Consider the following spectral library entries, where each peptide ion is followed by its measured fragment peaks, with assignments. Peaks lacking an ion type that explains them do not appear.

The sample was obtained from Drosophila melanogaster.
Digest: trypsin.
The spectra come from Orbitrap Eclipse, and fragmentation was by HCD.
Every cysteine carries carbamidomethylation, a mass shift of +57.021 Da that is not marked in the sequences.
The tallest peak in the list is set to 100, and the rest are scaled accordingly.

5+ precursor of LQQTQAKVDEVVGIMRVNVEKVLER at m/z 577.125
175.119 12 y1+
225.123 11 b2-NH3+
242.149 24 b2+
344.144 6 int. VDE
417.246 15 y3+
514.965 9 y13+++
516.314 20 y4+
547.987 16 y14+++
644.407 12 y5+
686.890 9 y11++
763.431 9 y13-NH3++
771.942 100 y13++
821.476 58 y14++
871.008 9 y15++
935.525 8 y16++
993.045 11 y17++
1042.577 9 y18++
Probability: 99%

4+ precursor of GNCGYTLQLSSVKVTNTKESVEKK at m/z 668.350
172.072 43 b2+
187.144 56 int. TL-CO
193.097 25 int. GY-CO
214.155 10 int. LQ-CO
215.139 18 int. TL
218.059 24 int. CG
221.092 15 int. GY
242.150 31 int. LQ
275.208 41 y2+
304.130 16 int. GYT-H2O
315.076 13 b3-NH3+
322.140 27 int. GYT
332.103 29 b3+
343.197 19 int. TLQ
372.097 19 b4-NH3+
381.123 26 int. CGY
404.251 10 y3+
482.171 10 int. CGYT
590.351 20 y5+
635.693 12 y17+++
673.387 25 y18+++
695.898 23 y12++
707.069 21 y19+++
707.404 40 y19+++ iso1
719.394 33 y6+
745.432 14 y13++
780.432 11 y21+++
788.948 31 y14++
823.459 10 y15-H2O++
823.960 14 y15-H2O++ iso1
832.464 100 y15++
847.486 11 y7+
879.992 12 y16-H2O++
880.494 24 y16-NH3++
889.005 91 y16++
944.030 18 y17-H2O++
944.524 53 y17-NH3++
948.533 10 y8+
953.034 71 y17++
1009.577 31 y18++
1060.100 35 y19++
1062.576 13 y9+
1163.624 41 y10+
1262.691 32 y11+
1390.779 16 y12+
Probability: 99%